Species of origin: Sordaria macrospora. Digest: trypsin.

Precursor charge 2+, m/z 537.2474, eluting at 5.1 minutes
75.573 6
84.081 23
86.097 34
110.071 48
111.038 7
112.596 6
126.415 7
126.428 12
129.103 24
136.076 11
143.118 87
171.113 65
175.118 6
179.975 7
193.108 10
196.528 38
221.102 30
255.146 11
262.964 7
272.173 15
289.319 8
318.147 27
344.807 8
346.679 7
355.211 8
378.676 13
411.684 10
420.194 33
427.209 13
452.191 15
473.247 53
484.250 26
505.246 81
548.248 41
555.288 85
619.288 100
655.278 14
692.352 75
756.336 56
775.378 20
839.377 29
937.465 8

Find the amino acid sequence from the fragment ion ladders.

Taking the precursor at m/z 537.2474 with its charge of 2+, we get a neutral mass of 1072.480 Da.

From a start of water plus a proton (19.018), the y ions read from the C-terminal end:
y1 175.118: +156.100 = R
y2 272.173: +97.055 = P
y4 548.248: +276.075 = a gap that may be E + M(+15.99) (this step gives no order)
y5 619.288: +71.040 = A
y6 756.336: +137.048 = H
Spacing between the final y ion and MH+: 317.15 = a gap, not read here

Reading the b ions from the N-terminus, with a proton (1.007) as the start:
b2 171.113: +170.106 = a gap that may be A + V, or G + L/I (this step gives no order)
b3 318.147: +147.034 = M(+15.99)
b(n) 655.278: +337.131 = a gap, not read here
What is left from the last b ion to MH+ less water: 400.20 = a gap, not read here

Between the cleavages of b 655.278 and y 548.248, by the precursor mass: 129.03 = E
Between the cleavages of b 655.278 and y 272.173, by the precursor mass: 147.04 = M(+15.99)

The steps fix {170.106}M[Oxidation]HAEM[Oxidation]PR, where a mass stands for residues that they leave open.

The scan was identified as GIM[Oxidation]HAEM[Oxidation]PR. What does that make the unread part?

Gap 170.106 -> GI (170.106)
The whole peptide comes to 1072.479 Da, against 1072.480 measured.

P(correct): 0.99
Peaks accounted for:
- 86.10: Imm-L/I
- 110.07: Imm-H
- 143.12: a2
- 171.11: b2
- 175.12: y1
- 255.15: y2-NH3
- 272.17: y2
- 318.15: b3
- 346.68: y6-CH4SO^2
- 378.68: y6^2
- 420.19: y7-CH4SO^2
- 452.19: y7^2
- 484.25: y4-CH4SO
- 505.25: parent-CH4SO^2
- 548.25: y4
- 555.29: y5-CH4SO
- 619.29: y5
- 655.28: b6
- 756.34: y6
- 839.38: y7-CH4SO